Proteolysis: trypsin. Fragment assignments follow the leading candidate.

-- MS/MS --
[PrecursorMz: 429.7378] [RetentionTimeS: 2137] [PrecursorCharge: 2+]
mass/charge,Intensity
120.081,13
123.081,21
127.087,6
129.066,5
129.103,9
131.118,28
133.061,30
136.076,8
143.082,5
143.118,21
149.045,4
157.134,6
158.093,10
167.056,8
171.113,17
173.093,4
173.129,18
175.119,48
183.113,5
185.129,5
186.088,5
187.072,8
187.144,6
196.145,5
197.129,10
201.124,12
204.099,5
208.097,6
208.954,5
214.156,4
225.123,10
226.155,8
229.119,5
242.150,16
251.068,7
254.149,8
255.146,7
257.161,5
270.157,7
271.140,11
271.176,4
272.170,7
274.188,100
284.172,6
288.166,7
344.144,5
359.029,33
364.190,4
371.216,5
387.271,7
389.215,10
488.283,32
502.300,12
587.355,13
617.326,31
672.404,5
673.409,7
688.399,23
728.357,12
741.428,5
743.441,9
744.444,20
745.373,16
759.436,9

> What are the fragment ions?
- 175.119: y1+ +R
- 274.188: y2+ +V
- 389.215: y3+ +D
- 502.300: y4+ +I
- 617.326: y5+ +D
- 242.150: b2+ +LQ
- 158.093: y1-NH3+
- 257.161: y2-NH3+
- 728.357: y6-NH3+
- 364.190: y6-H2O++
- 225.123: b2-NH3+
- 214.156: a2+
- 344.144: internal DID

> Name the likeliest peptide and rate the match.
  LQDIDVR, almost certain